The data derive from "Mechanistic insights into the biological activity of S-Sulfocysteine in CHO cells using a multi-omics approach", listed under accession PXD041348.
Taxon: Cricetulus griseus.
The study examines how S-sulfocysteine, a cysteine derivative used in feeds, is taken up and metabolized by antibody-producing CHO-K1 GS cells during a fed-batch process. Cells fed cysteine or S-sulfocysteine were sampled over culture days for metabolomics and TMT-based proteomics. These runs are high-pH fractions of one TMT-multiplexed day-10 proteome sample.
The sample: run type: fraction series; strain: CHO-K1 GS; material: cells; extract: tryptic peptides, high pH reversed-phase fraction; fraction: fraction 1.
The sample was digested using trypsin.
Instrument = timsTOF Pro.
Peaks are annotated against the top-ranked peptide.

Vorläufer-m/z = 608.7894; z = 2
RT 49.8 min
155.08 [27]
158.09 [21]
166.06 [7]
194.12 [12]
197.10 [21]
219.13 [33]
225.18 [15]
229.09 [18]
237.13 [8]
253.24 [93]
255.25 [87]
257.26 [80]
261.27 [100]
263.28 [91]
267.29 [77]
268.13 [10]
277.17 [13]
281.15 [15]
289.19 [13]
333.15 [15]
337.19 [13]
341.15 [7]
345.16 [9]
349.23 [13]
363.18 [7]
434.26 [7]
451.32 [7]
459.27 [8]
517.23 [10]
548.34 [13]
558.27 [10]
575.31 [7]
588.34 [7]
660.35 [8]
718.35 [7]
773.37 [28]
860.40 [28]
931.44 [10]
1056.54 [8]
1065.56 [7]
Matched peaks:
459.27	y5
773.37	y8 +GPC(+57.02)
860.40	y9 +S
931.44	y10 +A
268.13	b3-H2O
Best candidate: (+42.01)-ATAASGPC(+57.02)VGGAR - 0.90
Modifications: acetylation on the N-terminus and carbamidomethylation on C8; Monoisotopic mass: 1215.5666 Da; Explained intensity: 9%; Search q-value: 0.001; Protein's organism: Cricetulus griseus; Observed mass: 1215.564 Da